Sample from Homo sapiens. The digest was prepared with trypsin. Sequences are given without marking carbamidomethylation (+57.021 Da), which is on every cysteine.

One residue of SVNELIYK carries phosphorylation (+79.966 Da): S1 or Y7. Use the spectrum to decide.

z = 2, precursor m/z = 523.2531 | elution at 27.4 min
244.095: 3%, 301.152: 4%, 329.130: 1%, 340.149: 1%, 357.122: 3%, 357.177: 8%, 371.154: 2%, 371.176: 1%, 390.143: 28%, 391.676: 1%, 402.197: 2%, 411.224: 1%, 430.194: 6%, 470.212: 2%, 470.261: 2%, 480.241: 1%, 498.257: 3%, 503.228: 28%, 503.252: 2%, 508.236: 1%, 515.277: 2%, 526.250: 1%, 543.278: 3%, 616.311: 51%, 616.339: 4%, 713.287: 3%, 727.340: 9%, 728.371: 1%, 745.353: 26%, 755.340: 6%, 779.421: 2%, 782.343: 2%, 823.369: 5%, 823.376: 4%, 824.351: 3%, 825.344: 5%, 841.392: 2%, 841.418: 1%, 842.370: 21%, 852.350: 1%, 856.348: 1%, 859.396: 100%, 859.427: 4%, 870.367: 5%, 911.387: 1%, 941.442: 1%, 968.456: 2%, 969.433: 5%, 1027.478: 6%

The modification is assigned to Y7: SVNELIY[Phospho]K. Ion(s) y2+ at 390.143, y4+ at 616.311 and y6+ at 859.396: match for Y7, no match for S1.

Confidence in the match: high
Marked peaks: 244.10 = NE internal | 301.15 = b3+ | 357.12 = IY[Phospho] internal | 357.18 = NEL internal | 390.14 = y2+ | 402.20 = a4+ | 430.19 = b4+ | 470.26 = NELI internal | 503.23 = y3+ | 526.25 = b5-NH3+ | 543.28 = b5+ | 616.31 = y4+ | 727.34 = y5-H2O+ | 745.35 = y5+ | 841.39 = y6-H2O+ | 842.37 = y6-NH3+ | 859.40 = y6+ | 941.44 = y7-NH3+